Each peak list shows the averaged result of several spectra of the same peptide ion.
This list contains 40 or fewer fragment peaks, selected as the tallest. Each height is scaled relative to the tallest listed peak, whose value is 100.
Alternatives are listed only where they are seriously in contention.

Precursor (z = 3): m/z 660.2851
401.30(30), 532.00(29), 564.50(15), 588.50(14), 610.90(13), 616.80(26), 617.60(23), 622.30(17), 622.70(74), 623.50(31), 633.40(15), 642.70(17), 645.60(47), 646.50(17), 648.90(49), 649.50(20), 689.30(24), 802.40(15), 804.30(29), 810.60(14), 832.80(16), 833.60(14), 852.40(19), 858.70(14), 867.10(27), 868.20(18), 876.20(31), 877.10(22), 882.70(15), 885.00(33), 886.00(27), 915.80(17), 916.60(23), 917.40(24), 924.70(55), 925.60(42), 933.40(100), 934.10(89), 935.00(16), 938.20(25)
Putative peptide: NLSMEDNEEDGAQTGVNR, probability 90%
Modifications: none | Formula: C76H123N25O35S | Explained intensity: 27% | Bonds covered: 6 of 17 | From protein: Tryptophan 2,3-dioxygenase (Tdo2, P21643) | Position in protein: 17-34 | Order not shown by the fragments: N1-L2, M4-D6, G11-R18
Peak identities:
  933.40 b8 or y17^2
  645.60 y12^2
  876.20 y16^2
  804.30 b7
  532.00 b9^2
  917.40 y9
  832.80 y15^2
  802.40 y8
  588.50 y11^2

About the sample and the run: The analysed material came from Rattus norvegicus. Fragmentation technique: CID. Fragment masses are of low resolution, good to about 0.5 m/z.